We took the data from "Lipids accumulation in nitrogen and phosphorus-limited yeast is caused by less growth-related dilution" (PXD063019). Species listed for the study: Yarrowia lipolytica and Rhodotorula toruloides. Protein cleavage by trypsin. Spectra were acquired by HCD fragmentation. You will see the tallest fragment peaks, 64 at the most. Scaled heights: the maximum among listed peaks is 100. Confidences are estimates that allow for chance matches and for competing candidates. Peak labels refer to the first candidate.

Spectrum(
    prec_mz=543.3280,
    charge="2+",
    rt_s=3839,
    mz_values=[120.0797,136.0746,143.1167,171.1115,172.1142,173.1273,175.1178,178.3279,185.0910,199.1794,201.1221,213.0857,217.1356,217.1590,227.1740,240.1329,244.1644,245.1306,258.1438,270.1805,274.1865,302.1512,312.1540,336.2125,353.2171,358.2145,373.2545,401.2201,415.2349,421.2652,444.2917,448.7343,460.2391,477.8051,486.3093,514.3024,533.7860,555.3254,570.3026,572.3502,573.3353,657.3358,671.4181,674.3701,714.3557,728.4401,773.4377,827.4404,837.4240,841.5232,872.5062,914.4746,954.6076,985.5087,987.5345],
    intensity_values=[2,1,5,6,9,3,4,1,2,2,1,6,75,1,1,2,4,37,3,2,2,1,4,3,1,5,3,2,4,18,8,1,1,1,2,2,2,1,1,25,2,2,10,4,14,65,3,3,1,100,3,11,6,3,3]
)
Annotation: 175.1178 y1, 274.1865 y2, 373.2545 y3, 444.2917 y4, 572.3502 y5, 671.4181 y6, 336.2125 y6^2+, 728.4401 y7, 841.5232 y8, 421.2652 y8^2+, 954.6076 y9, 477.8051 y9^2+, 245.1306 b2, 358.2145 b3, 415.2349 b4, 514.3024 b5, 555.3254 y5-NH3, 217.1356 a2, 486.3093 a5, 143.1167 internal LG-CO, 171.1115 internal LG, 199.1794 internal IL-CO, 227.1740 internal IL, 270.1805 internal LGV
Call: MILGVQAVVR
Posterior probability: 0.99
Calculated mass: 1084.6427 Da
Precursor mass error: -1.1 ppm
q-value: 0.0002
Residues the ladder does not order: none